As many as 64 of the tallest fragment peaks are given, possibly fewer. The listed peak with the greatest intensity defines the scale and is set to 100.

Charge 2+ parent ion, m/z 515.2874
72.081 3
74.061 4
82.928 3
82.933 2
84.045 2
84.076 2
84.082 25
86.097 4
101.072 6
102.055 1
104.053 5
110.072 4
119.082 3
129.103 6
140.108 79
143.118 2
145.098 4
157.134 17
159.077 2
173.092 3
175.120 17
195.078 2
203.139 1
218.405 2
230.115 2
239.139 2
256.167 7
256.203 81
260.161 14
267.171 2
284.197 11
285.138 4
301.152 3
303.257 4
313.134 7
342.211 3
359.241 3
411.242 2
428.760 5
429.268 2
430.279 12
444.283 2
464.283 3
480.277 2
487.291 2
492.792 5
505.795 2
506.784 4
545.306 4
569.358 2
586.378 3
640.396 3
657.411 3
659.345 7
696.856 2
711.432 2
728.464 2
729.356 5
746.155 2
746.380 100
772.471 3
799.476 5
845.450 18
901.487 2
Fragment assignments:
y1 +R	175.120
y2 +K[+56.0262]	359.241
y3 +A	430.279
y4 +D	545.306
y5 +N	659.345
y6 +S	746.380
y7 +V	845.450
b2 +K[+56.0262]V	284.197
y2-NH3	342.211
y6-NH3	729.356
b2-NH3	267.171
a1	157.134
a2	256.203
AK[+56.0262] internal	256.167
VSN internal	301.152
imm V	72.081
Candidate peptides:
  K[+56.0262]VSNDAK[+56.0262]R (confidence 80%)
  [+56.0262]-KVSNDAK[+56.0262]R (confidence 10%)
The doubt is over which residue is modified.
From protein: Protein disulfide-isomerase A4 (PDIA4, P13667)
Position in protein: 401-408
Organism: Homo sapiens
Neutral mass: 1028.560 Da

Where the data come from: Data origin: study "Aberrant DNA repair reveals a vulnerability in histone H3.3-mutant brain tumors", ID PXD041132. Biological source: Homo sapiens. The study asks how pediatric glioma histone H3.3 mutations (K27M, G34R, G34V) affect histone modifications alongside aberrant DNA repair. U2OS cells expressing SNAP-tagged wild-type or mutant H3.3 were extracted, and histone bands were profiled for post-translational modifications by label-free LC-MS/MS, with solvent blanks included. Conditions of this sample: strain: U2OS; material: cells (histone gel bands from total extract). Digest: trypsin. Instrument = Q Exactive HF; fragmentation = HCD.